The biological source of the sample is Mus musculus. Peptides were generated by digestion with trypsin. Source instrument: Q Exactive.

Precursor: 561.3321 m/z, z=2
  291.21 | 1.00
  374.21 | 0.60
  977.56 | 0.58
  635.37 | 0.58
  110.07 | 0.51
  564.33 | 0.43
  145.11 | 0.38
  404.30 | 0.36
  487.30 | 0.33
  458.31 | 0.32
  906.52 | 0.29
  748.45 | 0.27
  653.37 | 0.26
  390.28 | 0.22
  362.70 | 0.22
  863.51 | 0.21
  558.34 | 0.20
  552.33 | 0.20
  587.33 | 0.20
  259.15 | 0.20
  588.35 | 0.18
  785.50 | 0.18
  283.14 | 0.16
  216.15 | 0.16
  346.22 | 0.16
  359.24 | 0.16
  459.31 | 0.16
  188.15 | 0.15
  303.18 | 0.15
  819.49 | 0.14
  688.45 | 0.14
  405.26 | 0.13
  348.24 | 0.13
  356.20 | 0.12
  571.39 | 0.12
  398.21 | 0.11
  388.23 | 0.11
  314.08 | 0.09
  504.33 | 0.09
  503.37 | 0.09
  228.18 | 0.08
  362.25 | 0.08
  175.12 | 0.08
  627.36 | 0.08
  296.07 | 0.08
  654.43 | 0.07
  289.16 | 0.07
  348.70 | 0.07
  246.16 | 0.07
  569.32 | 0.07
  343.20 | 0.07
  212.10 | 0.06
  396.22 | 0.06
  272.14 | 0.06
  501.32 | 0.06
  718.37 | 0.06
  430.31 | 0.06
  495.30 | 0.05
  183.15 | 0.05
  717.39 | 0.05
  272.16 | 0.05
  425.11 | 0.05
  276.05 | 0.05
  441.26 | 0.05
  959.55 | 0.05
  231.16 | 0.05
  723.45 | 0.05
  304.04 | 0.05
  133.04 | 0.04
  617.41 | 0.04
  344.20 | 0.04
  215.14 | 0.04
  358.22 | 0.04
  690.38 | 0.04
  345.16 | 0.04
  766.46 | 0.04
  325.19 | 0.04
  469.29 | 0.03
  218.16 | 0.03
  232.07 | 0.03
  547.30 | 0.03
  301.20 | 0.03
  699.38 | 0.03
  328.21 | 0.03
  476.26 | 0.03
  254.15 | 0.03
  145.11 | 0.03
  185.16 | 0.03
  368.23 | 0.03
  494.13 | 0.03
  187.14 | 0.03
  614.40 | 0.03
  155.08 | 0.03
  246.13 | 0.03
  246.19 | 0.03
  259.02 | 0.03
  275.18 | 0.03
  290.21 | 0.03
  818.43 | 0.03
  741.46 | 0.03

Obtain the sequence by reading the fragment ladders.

The precursor, m/z 561.3321 with charge state 2+, has neutral mass 1120.650 Da.

y series, read from the C-terminus, starting from water plus a proton (19.018):
y1 291.21: +272.19 = K(+144.10)
y2 404.30: +113.09 = L/I
y3 564.33: +160.03 = C(+57.02)
y4 635.37: +71.04 = A
y5 748.45: +113.08 = L/I
y6 819.49: +71.04 = A
y7 906.52: +87.03 = S
Last y ion to MH+: 215.14 = A with the terminal +144.10

b series read N-terminus first; origin at a proton (1.007):
b1 216.15: +215.14 = A with the terminal +144.10
b2 303.18: +87.03 = S
b3 374.21: +71.03 = A
b4 487.30: +113.09 = L/I
b5 558.34: +71.04 = A
b6 718.37: +160.03 = C(+57.02)
Whole peptide (MH+, less water) minus the last b ion: 385.28 = maybe K(+144.10) + L/I; order not shown

The peptide in the match is [+144.1021]-ASALAC[+57.0215]LK[+144.1021], at 1120.652 Da by calculation. The steps do not tell L from I, so the letters chosen there are not shown by the ladders.

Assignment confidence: secure, 99%
Fragment assignments:
291.21 → y1
404.30 → y2
564.33 → y3
635.37 → y4
748.45 → y5
819.49 → y6
906.52 → y7
216.15 → b1
303.18 → b2
374.21 → b3
487.30 → b4
558.34 → b5
718.37 → b6
547.30 → y3-NH3
356.20 → b3-H2O
469.29 → b4-H2O
188.15 → a1
275.18 → a2
346.22 → a3
459.31 → a4
690.38 → a6
552.33 → prec-H2O++
232.07 → internal AC[+57.0215]
254.15 → internal SAL-H2O
272.16 → internal SAL
343.20 → internal SALA
345.16 → internal LAC[+57.0215]
133.04 → imm C(cam)
145.11 → whole tag